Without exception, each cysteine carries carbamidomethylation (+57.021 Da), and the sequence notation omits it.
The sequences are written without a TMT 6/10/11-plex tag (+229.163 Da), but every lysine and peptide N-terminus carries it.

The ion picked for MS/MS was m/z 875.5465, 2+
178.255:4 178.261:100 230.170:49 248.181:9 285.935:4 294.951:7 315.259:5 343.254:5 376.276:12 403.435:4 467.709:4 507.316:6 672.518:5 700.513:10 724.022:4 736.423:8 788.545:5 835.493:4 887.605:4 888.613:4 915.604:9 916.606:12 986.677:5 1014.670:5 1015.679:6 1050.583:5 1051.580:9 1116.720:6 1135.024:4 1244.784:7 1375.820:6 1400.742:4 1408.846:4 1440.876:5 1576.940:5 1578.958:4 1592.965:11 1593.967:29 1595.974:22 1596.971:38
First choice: LKSQVTQMK
Match probability: 99%
Molecular formula: C69[13C]12H143N16[15N]3O20S | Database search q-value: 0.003 | Measured neutral mass: 1749.078 Da
Marked peaks: intact tag = 230.17, y1 = 376.28, b2 = 700.51, b4 = 915.60, y4 = 736.42, b5 isotope = 1015.68, y2 = 507.32, y7 = 1050.58, a1 = 315.26, a2 = 672.52, b5 = 1014.67, b1 = 343.25, a5 = 986.68, a4 isotope = 888.61, a4 = 887.61, y5 = 835.49

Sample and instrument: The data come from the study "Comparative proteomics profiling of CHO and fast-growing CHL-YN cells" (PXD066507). The sample comes from Cricetulus griseus. Conditions of this sample: tmt channels: CHO-K1-IgG cells, CHL-YN-IgG cells, lung tissue (triplicates); fraction: 23. The proteins underwent trypsin digestion. Spectra were acquired by HCD fragmentation; the instrument was Orbitrap Fusion Lumos.